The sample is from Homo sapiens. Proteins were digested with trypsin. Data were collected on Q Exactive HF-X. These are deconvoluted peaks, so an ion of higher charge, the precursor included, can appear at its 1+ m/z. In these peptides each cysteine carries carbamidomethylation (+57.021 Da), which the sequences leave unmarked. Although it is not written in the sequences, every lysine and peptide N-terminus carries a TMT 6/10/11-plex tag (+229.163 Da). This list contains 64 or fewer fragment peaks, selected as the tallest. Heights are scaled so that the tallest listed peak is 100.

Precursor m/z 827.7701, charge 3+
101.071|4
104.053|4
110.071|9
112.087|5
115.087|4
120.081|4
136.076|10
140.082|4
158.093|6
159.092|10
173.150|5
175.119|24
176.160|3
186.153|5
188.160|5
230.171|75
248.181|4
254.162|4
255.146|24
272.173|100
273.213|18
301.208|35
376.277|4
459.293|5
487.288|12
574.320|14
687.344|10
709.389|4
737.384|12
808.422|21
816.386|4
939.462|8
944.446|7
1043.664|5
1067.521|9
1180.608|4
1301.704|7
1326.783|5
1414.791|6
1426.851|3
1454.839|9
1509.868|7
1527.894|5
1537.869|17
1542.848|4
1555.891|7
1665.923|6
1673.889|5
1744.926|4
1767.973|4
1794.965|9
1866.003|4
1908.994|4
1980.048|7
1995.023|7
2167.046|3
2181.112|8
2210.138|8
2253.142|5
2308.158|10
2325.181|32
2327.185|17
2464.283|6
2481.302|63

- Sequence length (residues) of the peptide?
  It has 17 residues.

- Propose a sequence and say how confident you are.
  AWSYAMQLKQEANTEPR
Conf.: firm, 99%

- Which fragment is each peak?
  [(272.173, "y2"), (230.171, "tag ion"), (2481.302, "p"), (301.208, "b1"), (175.119, "y1"), (255.146, "y2-NH3"), (808.422, "b5"), (273.213, "a1"), (1537.869, "b9"), (574.320, "b3"), (737.384, "b4"), (487.288, "b2"), (687.344, "y6"), (159.092, "W immonium"), (136.076, "Y immonium"), (1067.521, "b7"), (1794.965, "b11"), (2181.112, "y16"), (2210.138, "b15"), (939.462, "b6"), (1509.868, "a9"), (1980.048, "b13"), (944.446, "y8"), (1301.704, "y9"), (1995.023, "y15"), (1665.923, "b10"), (1414.791, "y10"), (158.093, "y1-NH3"), (459.293, "a2"), (1673.889, "y12"), (112.087, "R-NH3 immonium"), (816.386, "y7"), (104.053, "M immonium"), (1542.848, "y11"), (1180.608, "b8"), (709.389, "a4"), (1744.926, "y13"), (101.071, "Q immonium"), (1866.003, "b12"), (254.162, "y2-H2O")]

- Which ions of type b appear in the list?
  b1, b2, b3, b4, b5, b6, b7, b8, b9, b10, b11, b12, b13 and b15.